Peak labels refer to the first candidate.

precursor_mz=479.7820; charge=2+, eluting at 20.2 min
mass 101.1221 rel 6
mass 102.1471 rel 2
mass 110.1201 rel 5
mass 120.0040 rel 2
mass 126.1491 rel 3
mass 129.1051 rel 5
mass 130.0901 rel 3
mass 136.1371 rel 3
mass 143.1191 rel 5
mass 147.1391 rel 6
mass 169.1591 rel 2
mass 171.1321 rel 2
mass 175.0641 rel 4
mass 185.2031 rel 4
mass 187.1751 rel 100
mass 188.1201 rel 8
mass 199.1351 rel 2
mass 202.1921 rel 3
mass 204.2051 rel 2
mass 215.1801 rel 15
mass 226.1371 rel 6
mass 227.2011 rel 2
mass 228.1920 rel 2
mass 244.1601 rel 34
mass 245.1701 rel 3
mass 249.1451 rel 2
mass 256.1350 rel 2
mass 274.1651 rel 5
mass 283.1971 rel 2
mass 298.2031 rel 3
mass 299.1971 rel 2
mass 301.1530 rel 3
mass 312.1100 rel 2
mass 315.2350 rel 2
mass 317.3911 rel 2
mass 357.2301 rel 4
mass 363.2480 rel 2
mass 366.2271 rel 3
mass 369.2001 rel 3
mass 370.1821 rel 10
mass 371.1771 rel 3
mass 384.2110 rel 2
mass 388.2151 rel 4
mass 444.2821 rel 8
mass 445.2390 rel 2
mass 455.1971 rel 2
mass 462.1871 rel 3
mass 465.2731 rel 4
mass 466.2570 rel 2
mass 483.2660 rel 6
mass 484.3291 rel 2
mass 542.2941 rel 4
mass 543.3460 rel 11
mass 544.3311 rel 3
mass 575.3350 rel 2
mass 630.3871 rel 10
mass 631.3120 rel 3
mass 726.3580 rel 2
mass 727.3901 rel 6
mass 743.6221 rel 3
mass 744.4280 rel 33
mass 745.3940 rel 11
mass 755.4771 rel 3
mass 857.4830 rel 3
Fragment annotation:
y2 +PK: 244.1601
y4 +SL: 444.2821
y5 +V: 543.3460
y6 +S: 630.3871
y7 +N: 744.4280
y8 +L: 857.4830
y1-H2O: 129.1051
y1-NH3: 130.0901
y7-NH3: 727.3901
internal-NSV: 301.1530
Possible peptides:
#1 TLNSVSLPK, 99%
Molecular formula: C42H75N11O14
Precursor mass error: -0.1 ppm
Matched intensity: 29%
Bonds covered: 6 of 8
Order not fixed by the main ion series: S6-L7, P8-K9

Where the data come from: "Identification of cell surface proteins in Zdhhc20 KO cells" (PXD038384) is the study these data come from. This sample is of Mus musculus origin. Sample details: material: pancreatic cancer cells; genotype: wild type (parental); extract: cell surface biotinylation enrichment. Protease used: trypsin. Recorded with HCD fragmentation (instrument: Orbitrap Fusion Lumos).